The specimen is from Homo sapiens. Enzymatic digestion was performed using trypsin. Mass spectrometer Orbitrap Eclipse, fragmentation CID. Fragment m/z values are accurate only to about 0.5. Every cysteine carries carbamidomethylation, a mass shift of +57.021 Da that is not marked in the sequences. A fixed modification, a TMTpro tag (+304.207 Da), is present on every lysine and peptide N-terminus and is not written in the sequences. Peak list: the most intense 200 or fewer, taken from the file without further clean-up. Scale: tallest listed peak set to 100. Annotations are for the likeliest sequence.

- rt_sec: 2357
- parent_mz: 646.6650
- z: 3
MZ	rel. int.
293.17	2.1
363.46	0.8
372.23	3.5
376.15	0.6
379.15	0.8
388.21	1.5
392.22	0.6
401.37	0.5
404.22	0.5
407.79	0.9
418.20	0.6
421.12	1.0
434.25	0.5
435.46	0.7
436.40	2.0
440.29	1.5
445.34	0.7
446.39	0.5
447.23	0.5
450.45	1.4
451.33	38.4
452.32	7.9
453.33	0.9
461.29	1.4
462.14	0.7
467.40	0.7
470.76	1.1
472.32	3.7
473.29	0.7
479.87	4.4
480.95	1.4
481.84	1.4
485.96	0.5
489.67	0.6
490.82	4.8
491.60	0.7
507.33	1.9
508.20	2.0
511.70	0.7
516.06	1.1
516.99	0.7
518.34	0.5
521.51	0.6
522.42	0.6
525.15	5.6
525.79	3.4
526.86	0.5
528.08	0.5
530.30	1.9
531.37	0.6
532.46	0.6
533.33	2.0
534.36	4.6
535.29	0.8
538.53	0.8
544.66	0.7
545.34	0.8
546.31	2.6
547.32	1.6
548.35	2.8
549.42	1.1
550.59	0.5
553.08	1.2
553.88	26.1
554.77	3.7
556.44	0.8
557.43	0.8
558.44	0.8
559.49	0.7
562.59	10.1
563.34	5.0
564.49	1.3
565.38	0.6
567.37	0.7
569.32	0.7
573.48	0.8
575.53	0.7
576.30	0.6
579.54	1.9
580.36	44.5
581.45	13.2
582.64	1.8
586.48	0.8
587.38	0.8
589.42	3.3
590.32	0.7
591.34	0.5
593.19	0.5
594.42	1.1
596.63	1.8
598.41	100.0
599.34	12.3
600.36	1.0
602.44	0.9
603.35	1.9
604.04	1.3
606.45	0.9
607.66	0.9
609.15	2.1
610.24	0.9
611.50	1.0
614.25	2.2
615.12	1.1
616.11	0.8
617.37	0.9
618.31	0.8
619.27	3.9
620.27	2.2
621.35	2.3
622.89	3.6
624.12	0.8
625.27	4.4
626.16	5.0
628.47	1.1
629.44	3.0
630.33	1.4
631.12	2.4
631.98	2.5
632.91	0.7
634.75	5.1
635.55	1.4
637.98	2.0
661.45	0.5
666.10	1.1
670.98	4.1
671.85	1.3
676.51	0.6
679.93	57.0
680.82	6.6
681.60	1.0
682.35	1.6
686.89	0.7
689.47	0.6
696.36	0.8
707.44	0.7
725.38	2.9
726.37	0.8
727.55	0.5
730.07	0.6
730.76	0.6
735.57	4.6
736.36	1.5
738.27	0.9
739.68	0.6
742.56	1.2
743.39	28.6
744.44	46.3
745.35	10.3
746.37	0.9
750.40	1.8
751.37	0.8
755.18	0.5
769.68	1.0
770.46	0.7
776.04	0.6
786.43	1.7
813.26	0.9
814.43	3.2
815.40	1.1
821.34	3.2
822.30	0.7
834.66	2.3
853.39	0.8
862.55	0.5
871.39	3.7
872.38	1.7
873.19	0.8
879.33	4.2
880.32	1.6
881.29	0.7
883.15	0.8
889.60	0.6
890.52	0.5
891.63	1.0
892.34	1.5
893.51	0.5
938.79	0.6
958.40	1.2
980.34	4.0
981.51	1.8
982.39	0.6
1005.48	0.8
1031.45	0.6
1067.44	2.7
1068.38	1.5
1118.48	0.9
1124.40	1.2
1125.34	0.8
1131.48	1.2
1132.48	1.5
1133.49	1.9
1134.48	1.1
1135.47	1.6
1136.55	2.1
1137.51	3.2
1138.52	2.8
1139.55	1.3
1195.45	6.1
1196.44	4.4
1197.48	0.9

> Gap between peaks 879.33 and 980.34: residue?
gap=101.01; residue=threonine (T); residue mass=101.05

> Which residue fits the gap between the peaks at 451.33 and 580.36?
Gap of 129.03 observed, consistent with residue mass 129.04 for glutamate (E).

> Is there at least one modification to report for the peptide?
No, there is none to report.

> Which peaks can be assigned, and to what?
y1 +K 451.33 | y2 +E 580.36 | y3 +Y 743.39 | y3 2+ 372.23 | y4 +A 814.43 | y5 +G 871.39 | y6 2+ +S 479.87 | b3 +GVC 621.35 | b5 +EE 879.33 | b6 +T 980.34 | b6 2+ 490.82 | b7 +S 1067.44 | b7 2+ 534.36 | b8 2+ +G 562.59 | b9 +A 1195.45 | b9 2+ 598.41 | b10 2+ +Y 679.93 | b11 2+ +E 744.44 | y3-H2O 725.38 | b8-H2O 2+ 553.88 | y1 M+1 452.32 | y2 M+1 581.45 | y3-H2O M+1 726.37 | y4 M+1 815.40 | y5 M+1 872.38 | b5 M+1 880.32 | b6 M+1 981.51 | b7 M+1 1068.38 | b9 M+1 1196.44

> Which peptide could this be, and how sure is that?
  GVCEETSGAYEK (prob. 99%)

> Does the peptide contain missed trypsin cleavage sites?
No, none.